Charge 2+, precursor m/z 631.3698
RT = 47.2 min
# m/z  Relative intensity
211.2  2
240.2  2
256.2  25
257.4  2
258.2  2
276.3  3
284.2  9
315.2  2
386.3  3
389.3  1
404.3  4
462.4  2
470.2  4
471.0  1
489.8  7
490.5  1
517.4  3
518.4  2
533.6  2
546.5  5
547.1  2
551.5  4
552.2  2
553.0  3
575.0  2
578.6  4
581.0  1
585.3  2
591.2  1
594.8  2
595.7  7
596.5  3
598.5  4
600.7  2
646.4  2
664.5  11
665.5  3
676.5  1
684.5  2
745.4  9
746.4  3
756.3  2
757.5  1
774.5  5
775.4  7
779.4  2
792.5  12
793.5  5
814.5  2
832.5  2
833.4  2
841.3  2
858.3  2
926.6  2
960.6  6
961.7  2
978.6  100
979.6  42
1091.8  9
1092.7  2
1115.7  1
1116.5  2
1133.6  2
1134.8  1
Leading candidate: (+57.02)-IIWQFIKEK
How sure: 85%
Calculated mass: 1260.7230 Da; Mass error: +1.6 ppm; Explained intensity: 78%; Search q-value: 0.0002; Protein: Isocitrate dehydrogenase [NADP], mitochondrial (Idh2, P54071); Position in protein: 61-69; Protein's organism: Mus musculus; Observed mass: 1260.725 Da; Order not shown by the fragments: E8-K9
Ions assigned: 256.2 -> a2+, 258.2 -> y2-H2O+, 276.3 -> y2+, 284.2 -> b2+, 386.3 -> y3-H2O+, 404.3 -> y3+, 470.2 -> b3+, 489.8 -> y7++, 517.4 -> y4+, 546.5 -> y8++, 598.5 -> b4+, 664.5 -> y5+, 665.5 -> y5+ iso1, 745.4 -> b5+, 746.4 -> b5+ iso1, 774.5 -> y6-H2O+, 775.4 -> y6-NH3+, 792.5 -> y6+, 793.5 -> y6+ iso1, 960.6 -> y7-H2O+, 961.7 -> y7-H2O+ iso1, 978.6 -> y7+, 979.6 -> y7+ iso1, 1091.8 -> y8+, 1092.7 -> y8+ iso1

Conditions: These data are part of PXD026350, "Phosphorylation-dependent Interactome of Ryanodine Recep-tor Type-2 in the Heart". Origin (species): Mus musculus. Experimental condition: material: heart ventricle lysate; treatment: no antibody (beads only). The proteins were cleaved with trypsin. Instrument: LTQ Orbitrap Discovery (fragmentation by CID). The fragment scans are low resolution (about ±0.5 m/z).